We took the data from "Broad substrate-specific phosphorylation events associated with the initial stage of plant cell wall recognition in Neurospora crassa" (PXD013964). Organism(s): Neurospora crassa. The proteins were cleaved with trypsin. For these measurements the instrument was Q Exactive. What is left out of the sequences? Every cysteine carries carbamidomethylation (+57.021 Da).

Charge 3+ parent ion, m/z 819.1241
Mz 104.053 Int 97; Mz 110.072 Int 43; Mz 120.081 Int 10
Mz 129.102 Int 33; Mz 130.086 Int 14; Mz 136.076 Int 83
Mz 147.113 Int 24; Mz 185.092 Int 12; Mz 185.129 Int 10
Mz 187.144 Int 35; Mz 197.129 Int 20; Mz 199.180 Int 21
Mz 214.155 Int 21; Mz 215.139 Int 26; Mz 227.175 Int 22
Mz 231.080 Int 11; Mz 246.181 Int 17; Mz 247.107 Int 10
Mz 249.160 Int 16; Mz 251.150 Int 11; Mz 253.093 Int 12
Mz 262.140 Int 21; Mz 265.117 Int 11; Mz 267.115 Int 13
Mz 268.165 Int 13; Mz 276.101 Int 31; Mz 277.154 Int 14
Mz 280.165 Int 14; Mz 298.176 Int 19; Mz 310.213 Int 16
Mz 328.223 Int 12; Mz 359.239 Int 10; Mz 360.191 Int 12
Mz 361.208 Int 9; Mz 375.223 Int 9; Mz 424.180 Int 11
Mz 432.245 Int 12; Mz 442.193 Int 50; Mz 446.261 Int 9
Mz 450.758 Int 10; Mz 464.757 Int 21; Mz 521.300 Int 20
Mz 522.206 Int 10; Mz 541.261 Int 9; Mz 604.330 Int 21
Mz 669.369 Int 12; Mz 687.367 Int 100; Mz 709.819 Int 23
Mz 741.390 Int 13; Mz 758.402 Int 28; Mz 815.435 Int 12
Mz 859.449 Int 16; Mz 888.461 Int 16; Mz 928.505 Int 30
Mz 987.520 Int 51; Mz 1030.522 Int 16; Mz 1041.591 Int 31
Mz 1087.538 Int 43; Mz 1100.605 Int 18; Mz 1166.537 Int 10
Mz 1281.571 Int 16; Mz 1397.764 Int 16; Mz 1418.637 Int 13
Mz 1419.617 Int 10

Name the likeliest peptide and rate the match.
MKHLAAYLLLTLGGNTAPSAADVK, 90%

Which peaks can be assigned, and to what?
y7 (687.367), Imm-M (104.053), Imm-Y (136.076), internal-PSAAD (442.193), Imm-H (110.072), y12 (1087.538), internal-LT-CO (187.144), y1-H2O (129.102), b9 (1041.591), b8 (928.505), y8 (758.402), internal-LT (215.139), y1 (147.113), internal-LL (227.175), internal-LL-CO (199.180), b8^2+ (464.757), internal-LT-H2O (197.129), b9^2+ (521.300), y2 (246.181), internal-YL-CO (249.160), y9 (859.449), y11 (1030.522), internal-LLT-H2O (310.213), internal-YL (277.154), y1-NH3 (130.086), internal-LLT (328.223), internal-PS (185.092), y4 (432.245), internal-HL (251.150), internal-LA (185.129), y3 (361.208), internal-PSAADV (541.261)

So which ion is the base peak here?
m/z 687.367 is due to y7, that is, the last 7 residues (PSAADVK), charge 1+.

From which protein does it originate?
60S acidic ribosomal protein P2 (NCU00979, Q7SGE3), residues 1 to 24.

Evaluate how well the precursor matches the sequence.
Taking 819.1174 as the calculated m/z, the error equals +8.1 ppm.